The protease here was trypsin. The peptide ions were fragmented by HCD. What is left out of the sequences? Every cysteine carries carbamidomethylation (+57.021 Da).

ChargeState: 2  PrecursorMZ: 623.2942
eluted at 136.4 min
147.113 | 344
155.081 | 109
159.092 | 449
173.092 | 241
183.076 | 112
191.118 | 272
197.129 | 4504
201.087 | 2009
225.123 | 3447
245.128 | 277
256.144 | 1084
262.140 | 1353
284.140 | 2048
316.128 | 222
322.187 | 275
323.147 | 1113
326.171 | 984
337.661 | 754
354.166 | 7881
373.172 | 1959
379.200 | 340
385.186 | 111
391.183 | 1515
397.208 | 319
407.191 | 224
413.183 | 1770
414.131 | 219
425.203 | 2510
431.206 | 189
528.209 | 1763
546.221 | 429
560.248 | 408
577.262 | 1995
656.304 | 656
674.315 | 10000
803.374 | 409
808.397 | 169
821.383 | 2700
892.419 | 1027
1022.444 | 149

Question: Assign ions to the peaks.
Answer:
ion	m/z
y1 +K	147.113
y2 +D	262.140
y3 +E	391.183
y4 +W	577.262
y5 +P	674.315
y5^2+	337.661
y6 +F	821.383
y7 +A	892.419
b2 +(pyro)-QI	225.123
b3 +E	354.166
b4 +A	425.203
y3-H2O	373.172
y5-H2O	656.304
y6-H2O	803.374
b4-H2O	407.191
a2	197.129
a3	326.171
a4	397.208
internal EA-CO	173.092
internal EA-H2O	183.076
internal EA	201.087
internal FP	245.128
internal PW-CO	256.144
internal PW	284.140
internal WE	316.128
internal PWE	413.183
internal FPW	431.206
internal PWED	528.209
internal FPWE	560.248
immonium W	159.092

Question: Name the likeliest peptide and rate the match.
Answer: (pyro)-QIEAFPWEDK, 99%

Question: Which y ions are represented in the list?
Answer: y1, y2, y3, y4, y5, y6 and y7.